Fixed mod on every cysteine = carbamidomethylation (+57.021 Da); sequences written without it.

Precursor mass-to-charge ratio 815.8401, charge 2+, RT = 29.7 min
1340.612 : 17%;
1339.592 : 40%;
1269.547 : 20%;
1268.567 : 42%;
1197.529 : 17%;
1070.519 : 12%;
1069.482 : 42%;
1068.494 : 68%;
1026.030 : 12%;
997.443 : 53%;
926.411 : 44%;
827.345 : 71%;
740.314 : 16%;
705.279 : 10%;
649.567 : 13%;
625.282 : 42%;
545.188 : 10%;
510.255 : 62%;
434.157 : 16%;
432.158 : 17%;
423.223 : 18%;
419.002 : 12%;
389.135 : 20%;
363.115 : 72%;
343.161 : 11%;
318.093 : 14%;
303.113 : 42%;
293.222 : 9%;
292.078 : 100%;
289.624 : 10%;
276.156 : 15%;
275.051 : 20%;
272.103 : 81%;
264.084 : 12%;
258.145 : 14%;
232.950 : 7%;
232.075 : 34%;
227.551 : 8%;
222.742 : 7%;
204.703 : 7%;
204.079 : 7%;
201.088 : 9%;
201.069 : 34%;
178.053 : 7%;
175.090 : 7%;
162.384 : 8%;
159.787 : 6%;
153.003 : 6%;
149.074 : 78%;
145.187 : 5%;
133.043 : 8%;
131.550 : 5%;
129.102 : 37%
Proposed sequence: MCAAEAAVSDDSFEK [secure, 99%]
Modified residues: only the fixed ones | Cleavages seen: 12 of 14 | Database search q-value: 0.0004 | Source protein: Albumin 1 (alb1, P21848) | Protein positions: 413-427 | Organism: Salmo salar | Residues the ladder does not order: M1-C2, E14-K15
Peaks accounted for:
1340.612 : 17% = ?;
1339.592 : 40% = y13;
1269.547 : 20% = ?;
1268.567 : 42% = y12;
1197.529 : 17% = y11;
1070.519 : 12% = ?;
1069.482 : 42% = ?;
1068.494 : 68% = y10;
1026.030 : 12% = ?;
997.443 : 53% = y9;
926.411 : 44% = y8;
827.345 : 71% = y7;
740.314 : 16% = y6;
705.279 : 10% = b7;
649.567 : 13% = ?;
625.282 : 42% = y5;
545.188 : 10% = b5-H2O;
510.255 : 62% = y4;
434.157 : 16% = b4;
432.158 : 17% = int(CAAE);
423.223 : 18% = y3;
419.002 : 12% = ?;
389.135 : 20% = ?;
363.115 : 72% = b3;
343.161 : 11% = int(AAEA);
318.093 : 14% = int(SDD);
303.113 : 42% = int(CAA);
293.222 : 9% = ?;
292.078 : 100% = b2;
289.624 : 10% = ?;
276.156 : 15% = y2;
275.051 : 20% = ?;
272.103 : 81% = ?;
264.084 : 12% = a2;
258.145 : 14% = y2-H2O;
232.950 : 7% = ?;
232.075 : 34% = int(CA);
227.551 : 8% = ?;
222.742 : 7% = ?;
204.703 : 7% = ?;
204.079 : 7% = int(CA-CO);
201.088 : 9% = int(AE);
201.069 : 34% = ?;
178.053 : 7% = ?;
175.090 : 7% = ?;
162.384 : 8% = ?;
159.787 : 6% = ?;
153.003 : 6% = ?;
149.074 : 78% = ?;
145.187 : 5% = ?;
133.043 : 8% = immonium C(cam);
131.550 : 5% = ?;
129.102 : 37% = y1-H2O

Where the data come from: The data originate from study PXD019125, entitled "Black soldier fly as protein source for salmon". Sample origin: Salmo salar. Conditions of this sample: material: skin mucus; time: 7 weeks of feeding. The proteins had been digested by trypsin. The instrument was Q Exactive, and the fragmentation method was HCD.